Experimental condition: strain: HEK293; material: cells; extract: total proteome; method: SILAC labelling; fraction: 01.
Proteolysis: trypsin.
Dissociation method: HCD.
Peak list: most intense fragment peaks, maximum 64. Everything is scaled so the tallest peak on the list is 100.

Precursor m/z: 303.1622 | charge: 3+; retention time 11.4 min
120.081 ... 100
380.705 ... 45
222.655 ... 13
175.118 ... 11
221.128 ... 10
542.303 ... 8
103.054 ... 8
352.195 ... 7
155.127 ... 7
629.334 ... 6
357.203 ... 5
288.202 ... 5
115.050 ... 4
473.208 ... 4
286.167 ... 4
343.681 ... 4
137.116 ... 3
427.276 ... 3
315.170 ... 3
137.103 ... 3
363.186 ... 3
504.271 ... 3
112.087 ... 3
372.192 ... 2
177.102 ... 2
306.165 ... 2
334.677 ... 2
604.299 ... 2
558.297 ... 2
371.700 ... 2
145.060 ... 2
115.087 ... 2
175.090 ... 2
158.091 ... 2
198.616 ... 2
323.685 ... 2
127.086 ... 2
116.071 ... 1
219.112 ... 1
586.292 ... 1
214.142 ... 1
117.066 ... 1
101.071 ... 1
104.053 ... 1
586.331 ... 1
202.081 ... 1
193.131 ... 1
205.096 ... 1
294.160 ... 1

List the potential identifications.
#1 FGGSDRLR [0.99]

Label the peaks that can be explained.
112.087 [immonium R-NH3], 115.050 [internal-GG], 117.066 [internal-GS-CO], 120.081 [immonium F], 145.060 [internal-GS], 158.091 [y1-NH3], 175.118 [y1], 177.102 [a2], 202.081 [internal-GGS], 205.096 [b2], 214.142 [y3-NH3++], 222.655 [y3++], 288.202 [y2], 315.170 [y5-NH3++], 323.685 [y5++], 343.681 [y6-NH3++], 352.195 [y6++], 371.700 [y7-H2O++], 372.192 [y7-NH3++], 380.705 [y7++], 427.276 [y3-NH3], 542.303 [y4-NH3], 629.334 [y5-NH3]

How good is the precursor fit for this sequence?
The m/z should be 303.1630 in theory, so the error is -2.6 ppm.

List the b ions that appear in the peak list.
b2.

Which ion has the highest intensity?
The peak at m/z 120.081 is the ion immonium F, which here means the immonium ion of phenylalanine.

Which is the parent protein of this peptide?
Nuclear pore complex protein Nup205 (NUP205, Q92621), residues 1722 to 1729.